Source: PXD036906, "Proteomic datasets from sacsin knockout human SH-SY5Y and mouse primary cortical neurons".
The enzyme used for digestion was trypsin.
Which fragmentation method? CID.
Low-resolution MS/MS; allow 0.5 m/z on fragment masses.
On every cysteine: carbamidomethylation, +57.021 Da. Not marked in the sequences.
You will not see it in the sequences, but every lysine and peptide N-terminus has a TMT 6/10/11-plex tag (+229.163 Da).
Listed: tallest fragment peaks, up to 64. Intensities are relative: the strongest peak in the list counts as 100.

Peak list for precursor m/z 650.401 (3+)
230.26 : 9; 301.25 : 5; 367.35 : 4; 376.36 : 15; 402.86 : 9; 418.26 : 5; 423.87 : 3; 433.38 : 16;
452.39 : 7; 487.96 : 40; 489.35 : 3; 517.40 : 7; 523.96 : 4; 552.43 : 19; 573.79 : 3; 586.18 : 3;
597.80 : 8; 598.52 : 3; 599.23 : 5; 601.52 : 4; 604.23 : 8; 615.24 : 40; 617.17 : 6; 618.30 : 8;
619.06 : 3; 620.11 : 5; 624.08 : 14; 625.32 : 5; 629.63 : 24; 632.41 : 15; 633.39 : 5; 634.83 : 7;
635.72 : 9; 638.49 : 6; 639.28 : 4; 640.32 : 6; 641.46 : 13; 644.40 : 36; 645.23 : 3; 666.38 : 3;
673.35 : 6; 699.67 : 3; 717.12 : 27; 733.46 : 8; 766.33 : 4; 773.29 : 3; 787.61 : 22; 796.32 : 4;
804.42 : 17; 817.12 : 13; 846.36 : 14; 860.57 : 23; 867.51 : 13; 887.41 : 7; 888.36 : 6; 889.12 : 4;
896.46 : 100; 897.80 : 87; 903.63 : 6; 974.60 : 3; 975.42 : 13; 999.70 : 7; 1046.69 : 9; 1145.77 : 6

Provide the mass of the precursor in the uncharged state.
1948.181 Da, the result of (m/z minus 1.00728) times 3.

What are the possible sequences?
* STVSIEEAVAKK 0.99

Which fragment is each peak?
y1 = 376.36, y3^2 = 402.86, b2 = 418.26, b6^2 = 423.87, y5^2 or b7^2 = 487.96, a3 = 489.35, b3 = 517.40, y6^2 = 552.43, b4-H2O = 586.18, b4 = 604.23, precursor-H2O^3 = 644.40, y8^2 = 673.35, y9^2 = 717.12, y2 = 733.46, y10^2 = 766.33, b11^2 = 787.61, y3 = 804.42, y11^2 = 817.12, b6 = 846.36, y4 = 903.63, y5 = 974.60, b7 = 975.42, b8 = 1046.69

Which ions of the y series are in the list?
y1, y2, y3, y4, y5, y6, y8, y9, y10 and y11.

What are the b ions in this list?
b2, b3, b4, b6, b7, b8 and b11.

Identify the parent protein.
Microtubule-associated protein 2 (Map2, P20357), residues 444 to 455.

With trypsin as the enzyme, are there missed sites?
Yes: after K11 (1 in all).